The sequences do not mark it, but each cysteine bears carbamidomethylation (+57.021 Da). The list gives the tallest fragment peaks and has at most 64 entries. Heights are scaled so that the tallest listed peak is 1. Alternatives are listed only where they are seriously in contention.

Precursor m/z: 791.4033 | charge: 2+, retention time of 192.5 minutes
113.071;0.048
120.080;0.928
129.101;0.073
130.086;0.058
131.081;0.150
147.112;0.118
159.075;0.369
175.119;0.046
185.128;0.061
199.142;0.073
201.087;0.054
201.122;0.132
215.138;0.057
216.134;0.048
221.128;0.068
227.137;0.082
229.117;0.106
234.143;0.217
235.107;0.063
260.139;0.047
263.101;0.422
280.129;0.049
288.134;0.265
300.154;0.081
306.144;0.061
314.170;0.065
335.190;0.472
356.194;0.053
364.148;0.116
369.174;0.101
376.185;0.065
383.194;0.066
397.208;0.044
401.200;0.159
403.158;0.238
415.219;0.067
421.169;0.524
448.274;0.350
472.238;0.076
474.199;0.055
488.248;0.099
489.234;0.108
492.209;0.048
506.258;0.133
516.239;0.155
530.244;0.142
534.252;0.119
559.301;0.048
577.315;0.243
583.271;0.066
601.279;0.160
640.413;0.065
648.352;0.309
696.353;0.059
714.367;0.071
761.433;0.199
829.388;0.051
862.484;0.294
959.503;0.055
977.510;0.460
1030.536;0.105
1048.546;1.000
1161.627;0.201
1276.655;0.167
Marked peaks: 147.112 y1, 234.143 y2, 335.190 y3, 448.274 y4, 577.315 y5, 648.352 y6, 761.433 y7, 862.484 y8, 977.510 y9, 1048.546 y10, 1161.627 y11, 1276.655 y12, 159.075 b2, 306.144 b3, 421.169 b4, 534.252 b5, 129.101 y1-H2O, 130.086 y1-NH3, 216.134 y2-H2O, 559.301 y5-H2O, 959.503 y9-H2O, 1030.536 y10-H2O, 288.134 b3-H2O, 403.158 b4-H2O, 516.239 b5-H2O, 131.081 a2, 506.258 a5, 185.128 internal IA, 201.087 internal AE, 201.122 internal DI-CO, 215.138 internal TL, 229.117 internal DI, 235.107 internal FD-CO, 263.101 internal FD, 300.154 internal DIA, 314.170 internal LAE, 364.148 internal TFD, 376.185 internal FDI, 401.200 internal IADT, 415.219 internal TLAE, 120.080 imm F
Top candidate: GTFDIADTLAEITSK 99%
Modified residues: none; Chemical formula: C69H112N16O26; Calculated monoisotopic mass: 1580.7934 Da; Share of listed intensity explained: 84%

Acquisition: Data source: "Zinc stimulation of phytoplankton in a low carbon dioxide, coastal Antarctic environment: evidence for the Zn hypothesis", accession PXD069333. Sample details: organism: marine phytoplankton community (marine metagenome); material: seawater particulate biomass on GFF filter; setting: coastal Antarctic surface ocean, shipboard incubation. enzyme=trypsin. Source instrument: Orbitrap Fusion.